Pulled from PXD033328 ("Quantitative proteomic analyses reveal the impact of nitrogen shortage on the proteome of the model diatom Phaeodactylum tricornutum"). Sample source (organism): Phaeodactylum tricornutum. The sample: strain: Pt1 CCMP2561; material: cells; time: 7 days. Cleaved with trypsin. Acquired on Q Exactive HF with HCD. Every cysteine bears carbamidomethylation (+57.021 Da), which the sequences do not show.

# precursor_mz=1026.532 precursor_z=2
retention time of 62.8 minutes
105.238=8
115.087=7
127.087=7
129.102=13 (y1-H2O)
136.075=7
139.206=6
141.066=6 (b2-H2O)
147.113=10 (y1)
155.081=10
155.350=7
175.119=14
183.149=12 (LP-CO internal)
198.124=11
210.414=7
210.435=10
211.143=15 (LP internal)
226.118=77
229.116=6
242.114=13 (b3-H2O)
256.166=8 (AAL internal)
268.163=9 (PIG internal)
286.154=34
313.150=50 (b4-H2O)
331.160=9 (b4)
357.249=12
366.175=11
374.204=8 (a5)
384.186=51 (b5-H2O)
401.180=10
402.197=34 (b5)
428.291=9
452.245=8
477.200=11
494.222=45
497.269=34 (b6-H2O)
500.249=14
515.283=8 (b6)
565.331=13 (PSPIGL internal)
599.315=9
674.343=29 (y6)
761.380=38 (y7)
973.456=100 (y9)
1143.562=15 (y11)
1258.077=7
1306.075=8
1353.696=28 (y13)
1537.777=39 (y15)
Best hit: TGTAALPSPIGLPDSPSQQSK
Assignment confidence: 90%
Molecular formula: C88H146N24O32
Matched intensity: 60%
Backbone bonds with an ion: 9 of 20
Protein match: Uncharacterized protein (PTTT1_LOCUS55131, A0A8J9XDN5)
Protein positions: 266-286
Neutral mass: 2051.049 Da